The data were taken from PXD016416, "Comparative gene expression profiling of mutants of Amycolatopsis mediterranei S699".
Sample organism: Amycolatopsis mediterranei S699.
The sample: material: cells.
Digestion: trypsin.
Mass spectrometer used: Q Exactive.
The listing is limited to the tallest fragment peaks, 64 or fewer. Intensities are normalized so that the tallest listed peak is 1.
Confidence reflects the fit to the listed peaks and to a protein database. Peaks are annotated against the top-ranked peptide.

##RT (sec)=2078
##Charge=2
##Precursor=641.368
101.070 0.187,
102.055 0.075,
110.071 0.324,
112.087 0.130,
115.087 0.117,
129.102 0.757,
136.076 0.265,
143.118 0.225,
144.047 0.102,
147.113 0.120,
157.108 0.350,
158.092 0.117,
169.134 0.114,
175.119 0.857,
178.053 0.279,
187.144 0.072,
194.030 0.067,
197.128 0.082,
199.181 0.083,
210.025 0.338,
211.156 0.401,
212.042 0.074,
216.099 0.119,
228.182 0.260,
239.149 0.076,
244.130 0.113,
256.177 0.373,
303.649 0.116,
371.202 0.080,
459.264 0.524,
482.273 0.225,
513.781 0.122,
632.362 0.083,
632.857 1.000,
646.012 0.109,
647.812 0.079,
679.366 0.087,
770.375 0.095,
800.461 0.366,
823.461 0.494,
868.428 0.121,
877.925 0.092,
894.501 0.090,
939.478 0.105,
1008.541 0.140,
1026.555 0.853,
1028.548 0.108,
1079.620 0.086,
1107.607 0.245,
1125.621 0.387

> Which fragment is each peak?
175.119 = y_1; 459.264 = y_5; 800.461 = y_8; 1026.555 = y_10; 513.781 = y_10^2; 1125.621 = y_11; 256.177 = b_2; 482.273 = b_4; 823.461 = b_7; 894.501 = b_8; 1008.541 = b_10; 1107.607 = b_11; 157.108 = y_1-H2O; 158.092 = y_1-NH3; 371.202 = y_4-NH3; 239.149 = b_2-NH3; 228.182 = a_2; 1079.620 = a_11; 632.362 = prec-H2O^2; 632.857 = prec-NH3^2; 169.134 = internal VP-CO; 197.128 = internal VP; 102.055 = imm E; 112.087 = imm R-NH3

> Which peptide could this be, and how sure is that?
RVPEVLEAGGVR
Conf.: near certain, 99%

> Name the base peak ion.
m/z 632.857 is identified as prec-NH3^2, representing the whole peptide after loss of ammonia.

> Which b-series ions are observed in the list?
b2, b4, b7, b8, b10 and b11.

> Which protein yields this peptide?
Two-component system response regulator (RAM_04990, A0A9R0NRX2), residues 118 to 129.

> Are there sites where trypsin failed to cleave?
Cleavage did not occur after R1; the total is 1.